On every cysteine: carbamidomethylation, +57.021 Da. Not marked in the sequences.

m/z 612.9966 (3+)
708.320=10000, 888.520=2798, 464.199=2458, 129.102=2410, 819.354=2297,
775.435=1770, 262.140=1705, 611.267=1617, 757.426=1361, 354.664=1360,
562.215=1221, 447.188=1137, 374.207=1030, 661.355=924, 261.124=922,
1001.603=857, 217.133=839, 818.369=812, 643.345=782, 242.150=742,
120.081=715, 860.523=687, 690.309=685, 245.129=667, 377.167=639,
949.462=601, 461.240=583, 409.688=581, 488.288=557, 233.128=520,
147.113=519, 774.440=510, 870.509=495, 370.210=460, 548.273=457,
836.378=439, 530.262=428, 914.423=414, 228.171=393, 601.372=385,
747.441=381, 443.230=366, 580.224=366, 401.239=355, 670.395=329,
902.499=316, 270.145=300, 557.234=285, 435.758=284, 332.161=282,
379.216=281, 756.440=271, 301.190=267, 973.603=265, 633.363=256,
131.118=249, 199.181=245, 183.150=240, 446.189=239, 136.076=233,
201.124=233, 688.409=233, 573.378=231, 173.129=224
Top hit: KVPYLSSLLQPFSDDK
Conf.: 99%
Other contenders: none
Elemental formula: C85H133N19O26 | Error: +0.6 ppm | Intensity explained: 90% | Bonds covered: 13 of 15 | Observed mass: 1835.968 Da
Fragment ions:
Imm-F 120.081
y(1)-H2O 129.102
Imm-Y 136.076
y(1) 147.113
internal LS-CO 173.129
internal LS 201.124
internal PF-CO 217.133
b(2) 228.171
internal PY-CO 233.128
internal LQ 242.150
internal PF 245.129
internal PY 261.124
y(2) 262.140
b(5)++ 301.190
internal PFS 332.161
y(6)++ 354.664
internal PYL 374.207
y(3) 377.167
b(7)-H2O++ 379.216
internal LSSL 401.239
y(7)-H2O++ 409.688
b(8)-H2O++ 435.758
y(4)-H2O 446.189
internal PFSD 447.188
internal PYLS 461.240
y(4) 464.199
b(4) 488.288
internal PYLSS 548.273
internal PFSDD 562.215
a(5) 573.378
b(5) 601.372
y(5) 611.267
internal PYLSSL 661.355
b(6)-H2O 670.395
b(6) 688.409
y(6)-H2O 690.309
y(6) 708.320
a(7) 747.441
b(7)-H2O 757.426
b(7) 775.435
y(7)-H2O 818.369
y(7)-NH3 819.354
y(7) 836.378
a(8) 860.523
b(8)-H2O 870.509
b(8) 888.520
y(8) 949.462
a(9) 973.603
b(9) 1001.603

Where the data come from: Sample conditions: run type: standard. Precursors were fragmented using HCD. Material: synthetic peptides.